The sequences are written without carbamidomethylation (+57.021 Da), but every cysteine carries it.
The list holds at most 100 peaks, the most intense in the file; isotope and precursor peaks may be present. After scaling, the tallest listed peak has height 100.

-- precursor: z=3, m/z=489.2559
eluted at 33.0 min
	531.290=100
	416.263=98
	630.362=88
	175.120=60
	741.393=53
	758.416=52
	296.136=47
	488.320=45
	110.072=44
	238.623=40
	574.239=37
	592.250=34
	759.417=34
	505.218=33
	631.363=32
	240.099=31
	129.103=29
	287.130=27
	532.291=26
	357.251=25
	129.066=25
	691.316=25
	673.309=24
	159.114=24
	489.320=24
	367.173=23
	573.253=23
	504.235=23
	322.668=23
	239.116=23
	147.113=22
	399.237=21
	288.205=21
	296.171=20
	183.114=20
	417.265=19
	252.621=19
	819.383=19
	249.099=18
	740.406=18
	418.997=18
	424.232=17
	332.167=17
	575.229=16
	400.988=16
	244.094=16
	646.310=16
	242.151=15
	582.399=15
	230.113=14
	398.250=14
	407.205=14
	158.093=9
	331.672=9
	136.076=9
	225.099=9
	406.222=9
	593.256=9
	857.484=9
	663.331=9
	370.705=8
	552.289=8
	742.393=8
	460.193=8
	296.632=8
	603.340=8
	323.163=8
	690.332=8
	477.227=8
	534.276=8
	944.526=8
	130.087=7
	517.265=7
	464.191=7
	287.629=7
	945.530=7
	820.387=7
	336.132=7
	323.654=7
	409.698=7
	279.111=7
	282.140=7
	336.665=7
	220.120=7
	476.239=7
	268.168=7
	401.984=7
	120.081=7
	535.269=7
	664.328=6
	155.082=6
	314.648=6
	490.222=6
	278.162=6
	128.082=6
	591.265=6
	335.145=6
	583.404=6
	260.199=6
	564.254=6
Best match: QQQHSVQVDQLR - 99%
Mods: none; Backbone bonds with an ion: 8 of 11; Protein match: NF-kappa-B essential modulator (IKBKG, Q9Y6K9); Location: 192-203; Taxon: Homo sapiens; Neutral mass: 1464.746 Da; Stretches of unproven order: Q1-H4
Peaks accounted for: {"531.290": "y4", "416.263": "y3", "630.362": "y5", "175.120": "y1", "741.393": "y6-NH3", "758.416": "y6", "296.136": "b5-H2O(2+)", "110.072": "Imm-H", "592.250": "b5-NH3", "759.417": "y6 13C", "505.218": "b4-NH3", "631.363": "y5 13C", "240.099": "b2-NH3", "532.291": "y4 13C", "691.316": "b6-NH3", "367.173": "b3-H2O", "504.235": "b4-H2O", "239.116": "b2-H2O", "399.237": "y3-NH3", "288.205": "y2", "417.265": "y3 13C", "252.621": "b4-H2O(2+)", "819.383": "b7-NH3", "740.406": "y6-H2O", "244.094": "int(DQ)", "242.151": "int(QL)", "398.250": "y3-H2O", "158.093": "y1-NH3", "225.099": "int(HS)", "593.256": "b5-NH3 13C", "857.484": "y7", "370.705": "y6-H2O(2+)", "742.393": "y6-NH3 13C", "296.632": "b5-NH3(2+)", "690.332": "b6-H2O", "944.526": "y8", "945.530": "y8 13C", "820.387": "b7-NH3 13C", "409.698": "b7-H2O(2+)", "591.265": "b5-H2O"}

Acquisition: The origin of the sample is Homo sapiens. Precursor fragmentation: HCD.